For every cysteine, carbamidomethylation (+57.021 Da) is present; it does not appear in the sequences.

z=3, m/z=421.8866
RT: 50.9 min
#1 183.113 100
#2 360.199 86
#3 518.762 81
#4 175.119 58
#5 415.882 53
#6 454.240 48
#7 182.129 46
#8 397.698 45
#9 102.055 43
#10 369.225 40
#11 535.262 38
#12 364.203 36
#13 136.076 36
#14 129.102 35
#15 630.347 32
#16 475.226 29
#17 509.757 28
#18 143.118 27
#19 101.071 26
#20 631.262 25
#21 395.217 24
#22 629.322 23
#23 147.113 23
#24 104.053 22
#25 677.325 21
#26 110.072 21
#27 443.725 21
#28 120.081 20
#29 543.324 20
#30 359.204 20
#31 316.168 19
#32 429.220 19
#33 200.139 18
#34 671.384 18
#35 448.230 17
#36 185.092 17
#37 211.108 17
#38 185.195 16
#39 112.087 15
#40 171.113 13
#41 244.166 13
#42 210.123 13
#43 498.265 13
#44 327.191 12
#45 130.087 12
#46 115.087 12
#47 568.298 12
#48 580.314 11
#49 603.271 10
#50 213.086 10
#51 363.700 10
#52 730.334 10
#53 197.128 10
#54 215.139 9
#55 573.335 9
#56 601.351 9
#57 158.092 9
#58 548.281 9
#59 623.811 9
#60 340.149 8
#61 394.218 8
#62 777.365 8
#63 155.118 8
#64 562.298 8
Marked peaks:
* 175.119 = y(1)
* 360.199 = y(3)
* 475.226 = y(4)
* 316.168 = y(5)^2
* 397.698 = y(6)^2
* 454.240 = y(7)^2
* 518.762 = y(8)^2
* 568.298 = y(9)^2
* 395.217 = b(6)^2
* 158.092 = y(1)-NH3
* 777.365 = y(6)-NH3
* 509.757 = y(8)-H2O^2
* 210.123 = b(2)-H2O
* 211.108 = b(2)-NH3
* 340.149 = b(3)-NH3
* 443.725 = b(7)-H2O^2
* 101.071 = a(1)
* 200.139 = a(2)
* 415.882 = prec-H2O^3
* 548.281 = int. LYRN(+0.98)
* 562.298 = int. ELYR
* 102.055 = E immonium
* 112.087 = R-NH3 immonium
* 136.076 = Y immonium
Assignment: QVELYRN(+0.98)GQR - 98%
Calculated monoisotopic mass: 1262.6367 Da
Error: +1.0 ppm
Backbone bonds with an ion: 8 of 9
Source protein: Cytoplasmic dynein 1 heavy chain 1 (DYNC1H1, Q14204)
Protein positions: 1186-1195
Taxon: Homo sapiens
Observed mass: 1262.638 Da
Order taken from the database: G8-Q9

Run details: The sample was sourced from Homo sapiens. Recorded for this sample: material: high-grade serous ovarian tumour tissue; clinical group: high-grade serous ovarian cancer. Cleavage enzyme: trypsin. The method of fragmentation was HCD.